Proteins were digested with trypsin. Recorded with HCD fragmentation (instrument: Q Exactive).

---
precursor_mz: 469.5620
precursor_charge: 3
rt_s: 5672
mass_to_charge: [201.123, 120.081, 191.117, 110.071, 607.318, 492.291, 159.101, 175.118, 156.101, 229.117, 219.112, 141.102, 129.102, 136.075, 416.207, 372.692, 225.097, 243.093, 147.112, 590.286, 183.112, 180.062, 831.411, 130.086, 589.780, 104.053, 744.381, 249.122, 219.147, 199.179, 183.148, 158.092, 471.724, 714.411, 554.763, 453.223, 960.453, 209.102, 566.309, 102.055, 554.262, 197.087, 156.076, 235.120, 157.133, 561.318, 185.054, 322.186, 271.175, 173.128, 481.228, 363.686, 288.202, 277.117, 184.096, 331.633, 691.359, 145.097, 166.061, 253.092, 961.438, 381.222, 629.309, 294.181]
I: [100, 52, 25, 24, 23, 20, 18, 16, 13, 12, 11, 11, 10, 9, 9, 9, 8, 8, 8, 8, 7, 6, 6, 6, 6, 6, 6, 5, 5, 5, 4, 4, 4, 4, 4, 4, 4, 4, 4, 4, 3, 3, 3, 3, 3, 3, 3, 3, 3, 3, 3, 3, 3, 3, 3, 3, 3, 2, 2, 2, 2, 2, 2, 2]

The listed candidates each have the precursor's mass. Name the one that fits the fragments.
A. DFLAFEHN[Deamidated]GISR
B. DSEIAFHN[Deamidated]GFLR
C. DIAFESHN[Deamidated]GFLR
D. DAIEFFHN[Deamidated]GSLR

Answer: C
The b and y ion matches total 2 for A, 6 for B, 12 for C and 5 for D.

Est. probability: 99%
Assigned peaks: 102.055 (imm. E), 110.071 (imm. H), 120.081 (imm. F), 158.092 (y1-NH3), 175.118 (y1), 191.117 (internal AF-CO), 201.123 (a2), 219.112 (internal AF), 225.097 (internal SH), 229.117 (b2), 249.122 (internal FE-CO), 253.092 (internal HN[Deamidated]), 271.175 (y2-NH3), 277.117 (internal FE), 288.202 (y2), 372.692 (y6^2+), 416.207 (y7^2+), 471.724 (y8-H2O^2+), 492.291 (y4), 554.262 (y9^2+), 554.763 (y9^2+ iso1), 589.780 (y10^2+), 590.286 (y5-NH3), 607.318 (y5), 744.381 (y6), 831.411 (y7), 960.453 (y8)